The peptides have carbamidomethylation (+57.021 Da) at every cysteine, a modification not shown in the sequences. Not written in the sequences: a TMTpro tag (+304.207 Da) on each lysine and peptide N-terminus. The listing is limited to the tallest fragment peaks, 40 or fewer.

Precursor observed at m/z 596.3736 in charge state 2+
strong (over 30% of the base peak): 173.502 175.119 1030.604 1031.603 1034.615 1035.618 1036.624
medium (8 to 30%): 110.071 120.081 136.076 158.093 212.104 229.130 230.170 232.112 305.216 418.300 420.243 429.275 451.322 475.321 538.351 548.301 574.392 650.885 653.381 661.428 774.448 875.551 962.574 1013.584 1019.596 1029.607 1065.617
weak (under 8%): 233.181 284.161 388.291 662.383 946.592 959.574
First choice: LGVSLTAAR - 0.99
Elemental formula: C46[13C]7H95N13[15N]2O15
Share of listed intensity explained: 19%
Protein match: Elongator complex protein 6 (Elp6, Q8BK75)
Organism: Mus musculus
Order taken from the database: L5-T6
Fragment matches:
| m/z | ion |
|---|---|
| 158.093 | y1-NH3 |
| 175.119 | y1 |
| 229.130 | y2-NH3 |
| 305.216 | cleaved tag |
| 418.300 | b1 |
| 475.321 | b2 |
| 574.392 | b3 |
| 661.428 | b4 |
| 774.448 | y8 |
| 875.551 | b6 |
| 946.592 | b7 |

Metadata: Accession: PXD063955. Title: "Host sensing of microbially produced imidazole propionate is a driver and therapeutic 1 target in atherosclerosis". Taxon: Mus musculus. Proteins were subjected to digestion with trypsin. Which instrument and fragmentation? Orbitrap Fusion and HCD.